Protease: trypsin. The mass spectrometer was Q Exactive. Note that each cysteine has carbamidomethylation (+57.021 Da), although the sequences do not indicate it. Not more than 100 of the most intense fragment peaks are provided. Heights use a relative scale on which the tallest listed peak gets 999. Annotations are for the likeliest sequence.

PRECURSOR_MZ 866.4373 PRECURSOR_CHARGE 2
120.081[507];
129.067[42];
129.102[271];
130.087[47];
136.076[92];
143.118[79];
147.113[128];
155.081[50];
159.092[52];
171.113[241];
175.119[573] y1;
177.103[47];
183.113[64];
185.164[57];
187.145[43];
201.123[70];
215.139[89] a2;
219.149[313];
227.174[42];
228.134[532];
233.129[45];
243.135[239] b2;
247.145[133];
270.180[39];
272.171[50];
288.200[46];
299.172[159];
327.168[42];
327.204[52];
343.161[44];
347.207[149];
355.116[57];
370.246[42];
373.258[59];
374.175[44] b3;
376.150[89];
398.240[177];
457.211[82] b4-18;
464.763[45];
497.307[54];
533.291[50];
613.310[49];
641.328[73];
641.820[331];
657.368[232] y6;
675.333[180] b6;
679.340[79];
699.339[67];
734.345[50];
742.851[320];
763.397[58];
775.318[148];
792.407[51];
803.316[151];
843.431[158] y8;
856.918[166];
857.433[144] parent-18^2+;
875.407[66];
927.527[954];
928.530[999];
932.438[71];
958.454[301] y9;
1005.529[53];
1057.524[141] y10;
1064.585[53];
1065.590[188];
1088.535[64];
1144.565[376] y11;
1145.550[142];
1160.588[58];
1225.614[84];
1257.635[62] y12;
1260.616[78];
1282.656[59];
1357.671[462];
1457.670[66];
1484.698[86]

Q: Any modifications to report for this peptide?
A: Yes, deamidation on N8.

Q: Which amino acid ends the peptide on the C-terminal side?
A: R (arginine).

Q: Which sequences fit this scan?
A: LEMTLSVN[+0.9840]GEPVQSAR - 99%

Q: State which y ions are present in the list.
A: y1, y6, y8, y9, y10, y11 and y12.

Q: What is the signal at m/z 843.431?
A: The peak at m/z 843.431 is y8: the last 8 residues (GEPVQSAR), charge 1+.

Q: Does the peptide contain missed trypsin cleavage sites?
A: No missed cleavages.